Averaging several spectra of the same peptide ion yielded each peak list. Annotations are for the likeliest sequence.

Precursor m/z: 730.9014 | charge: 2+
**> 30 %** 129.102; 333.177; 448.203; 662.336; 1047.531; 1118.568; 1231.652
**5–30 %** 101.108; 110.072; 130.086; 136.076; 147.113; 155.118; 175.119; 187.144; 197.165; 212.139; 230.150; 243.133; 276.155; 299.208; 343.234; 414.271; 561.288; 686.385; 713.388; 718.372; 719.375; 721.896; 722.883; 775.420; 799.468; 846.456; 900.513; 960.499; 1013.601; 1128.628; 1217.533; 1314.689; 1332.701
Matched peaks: {"y1 +K": 147.113, "y2 +E": 276.155, "y3 +G": 333.177, "y4 +N[Deamidated]": 448.203, "y5 +I": 561.288, "y6 +T": 662.336, "y7 +I": 775.420, "y8 +A": 846.456, "y9 +N": 960.499, "y10 +S": 1047.531, "y11 +A": 1118.568, "y12 +I": 1231.652, "y13 +T": 1332.701, "b2 +KT": 230.150, "b3 +I": 343.234, "b4 +A": 414.271, "b7 +SNA": 686.385, "b8 +I": 799.468, "b9 +T": 900.513, "b10 +I": 1013.601, "b11 +N[Deamidated]": 1128.628, "b13 +GE": 1314.689, "y1-18": 129.102, "y1-17": 130.086, "b2-18": 212.139, "a1": 101.108, "parent-18(2+)": 721.896}
Top candidate: KTIASNAITIN[Deamidated]GEK
Match probability: 0.99
Elemental formula: C62H109N17O23 | Calculated monoisotopic mass: 1459.7882 Da | Share of listed intensity explained: 83% | From protein: Tyrosine--tRNA ligase (tyrS, P0AGJ9) | Position in protein: 377-390 | Order taken from the database: none

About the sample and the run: This one is from Escherichia coli. Fragmentation | HCD.